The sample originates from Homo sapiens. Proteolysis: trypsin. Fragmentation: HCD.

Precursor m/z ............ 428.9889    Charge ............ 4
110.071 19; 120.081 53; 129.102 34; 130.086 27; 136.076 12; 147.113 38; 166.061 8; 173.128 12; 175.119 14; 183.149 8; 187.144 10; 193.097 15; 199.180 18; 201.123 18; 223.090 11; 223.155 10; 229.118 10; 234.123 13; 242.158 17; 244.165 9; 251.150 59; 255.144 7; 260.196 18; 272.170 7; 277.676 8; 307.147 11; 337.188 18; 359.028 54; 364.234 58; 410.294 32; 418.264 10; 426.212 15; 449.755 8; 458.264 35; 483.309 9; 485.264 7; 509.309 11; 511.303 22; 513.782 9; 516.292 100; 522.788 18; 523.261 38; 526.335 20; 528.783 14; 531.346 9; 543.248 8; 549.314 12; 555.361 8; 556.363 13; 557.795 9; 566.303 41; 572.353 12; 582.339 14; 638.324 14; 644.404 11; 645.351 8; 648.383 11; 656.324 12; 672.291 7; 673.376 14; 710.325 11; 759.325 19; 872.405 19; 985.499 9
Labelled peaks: y1 +K at 147.113 | y2 +I at 260.196 | y3^2 +I at 187.144 | y7^2 at 458.264 | y8^2 +E at 522.788 | y9^2 +S at 566.303 | b2 +LH at 251.150 | b3 +L at 364.234 | b4 +F at 511.303 | b5 +A at 582.339 | y1-H2O at 129.102 | y1-NH3 at 130.086 | y7-NH3^2 at 449.755 | y8-H2O^2 at 513.782 | y9-NH3^2 at 557.795 | a2 at 223.155 | a4 at 483.309 | internal-EQRE at 543.248 | imm H at 110.071 | imm F at 120.081
Top candidate: LHLFASEQREEIIK
Confidence: secure, 99%
Theoretical neutral mass: 1711.9257 Da; Error: +0.5 ppm; Matched intensity: 41%; Bonds covered: 9 of 13; Source protein: DnaJ homolog subfamily C member 13 (DNAJC13, O75165); Position in protein: 179-192; Species: Homo sapiens; Order not fixed by the main ion series: L1-H2, Q8-E11